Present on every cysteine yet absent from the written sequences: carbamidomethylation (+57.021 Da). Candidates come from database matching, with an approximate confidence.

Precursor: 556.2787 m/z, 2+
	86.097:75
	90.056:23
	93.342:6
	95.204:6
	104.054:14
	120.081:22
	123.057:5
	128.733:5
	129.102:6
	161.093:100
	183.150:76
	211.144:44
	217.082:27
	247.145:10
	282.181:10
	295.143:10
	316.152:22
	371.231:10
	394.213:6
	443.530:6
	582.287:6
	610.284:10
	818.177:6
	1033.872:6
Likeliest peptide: TDVFFMPIAA
P(correct): 0.99
Chemical formula: C53H78N10O14S
Monoisotopic mass: 1110.5420 Da
Share of listed intensity explained: 90%
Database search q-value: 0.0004
Species: Sordaria macrospora
Peptide ends: one end was not made by the enzyme
Stretches of unproven order: T1-D2, P7-I8
Fragment matches: immonium L/I at 86.097, y1 at 90.056, immonium M at 104.054, immonium F at 120.081, y2 at 161.093, internal PI-CO at 183.150, internal PI at 211.144, b2 at 217.082, internal VF at 247.145, internal PIA at 282.181, internal FF at 295.143, b3 at 316.152, y4 at 371.231, internal VFF at 394.213, b5 at 610.284

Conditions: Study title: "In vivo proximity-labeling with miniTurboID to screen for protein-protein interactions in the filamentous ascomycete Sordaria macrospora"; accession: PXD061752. The sample under study is from Sordaria macrospora. Sample details: material: mycelium, biotin affinity-enriched proteins; medium: Biomalt maize medium. Protein cleavage by trypsin. Measured on Q Exactive HF. The software merged each recognised isotope cluster into one peak at charge 1.